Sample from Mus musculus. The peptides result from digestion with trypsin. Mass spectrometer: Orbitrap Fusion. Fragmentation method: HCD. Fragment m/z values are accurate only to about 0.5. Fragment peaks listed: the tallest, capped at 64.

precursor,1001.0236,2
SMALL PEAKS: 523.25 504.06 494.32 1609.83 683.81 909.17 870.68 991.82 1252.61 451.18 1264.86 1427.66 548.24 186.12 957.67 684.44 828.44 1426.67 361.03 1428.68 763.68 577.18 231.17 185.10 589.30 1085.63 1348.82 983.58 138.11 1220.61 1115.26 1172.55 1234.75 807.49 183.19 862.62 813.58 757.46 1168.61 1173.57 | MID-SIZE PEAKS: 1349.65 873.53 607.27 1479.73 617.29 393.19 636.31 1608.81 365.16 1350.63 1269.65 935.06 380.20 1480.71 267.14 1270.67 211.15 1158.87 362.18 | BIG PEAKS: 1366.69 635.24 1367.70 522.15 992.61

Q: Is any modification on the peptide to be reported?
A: Negative.

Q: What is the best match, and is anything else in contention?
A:
#1 SPAHELPPSQEALRLLEN 0.99

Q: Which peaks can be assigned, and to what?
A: b2 = 185.10 | a4 = 365.16 | b4 = 393.19 | a5 = 494.32 | b5 = 522.15 | b5 M+1 = 523.25 | a6 = 607.27 | b6-H2O = 617.29 | b6 = 635.24 | b6 M+1 = 636.31 | y12^2 = 683.81 | y6 = 757.46 | y7 = 828.44 | y15^2 = 873.53 | y16^2 = 909.17 | y9 = 1085.63 | y10 = 1172.55 | y11-NH3 = 1252.61 | y11 = 1269.65 | y11 M+1 = 1270.67 | y12-H2O = 1348.82 | y12-NH3 = 1349.65 | y12-NH3 M+1 = 1350.63 | y12 = 1366.69 | y12 M+1 = 1367.70 | y13 = 1479.73 | y13 M+1 = 1480.71 | y14 = 1608.81

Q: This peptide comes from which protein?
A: SLIT-ROBO Rho GTPase-activating protein 2 (Srgap2, A0A087WNM1), residues 841 to 858.